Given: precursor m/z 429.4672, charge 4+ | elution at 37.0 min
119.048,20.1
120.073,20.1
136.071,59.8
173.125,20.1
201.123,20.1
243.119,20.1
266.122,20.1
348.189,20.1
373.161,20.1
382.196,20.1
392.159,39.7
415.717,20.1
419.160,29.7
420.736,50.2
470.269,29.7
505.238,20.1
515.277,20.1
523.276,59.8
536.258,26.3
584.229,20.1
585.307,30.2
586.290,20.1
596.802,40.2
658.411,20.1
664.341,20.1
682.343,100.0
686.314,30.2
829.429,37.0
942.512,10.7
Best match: HQGSLYSLFPDHSVK (prob. 0.99)
Modified residues: none | Elemental formula: C78H115N21O23 | Theoretical neutral mass: 1713.8475 Da | Error: -4.5 ppm | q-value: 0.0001 | Observed mass: 1713.840 Da
Explained peaks: y6+ (682.343), b5+ (523.276), y10++ (596.802), b4-H2O+ (392.159), y7+ (829.429), y5+ (585.307), b6+ (686.314), y4+ (470.269), int SL-CO (173.125), int SL (201.123), b2+ (266.122), int SLF (348.189), b5-H2O+ (505.238), y9++ (515.277), y6-H2O+ (664.341), y8+ (942.512)

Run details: Cleavage enzyme: trypsin.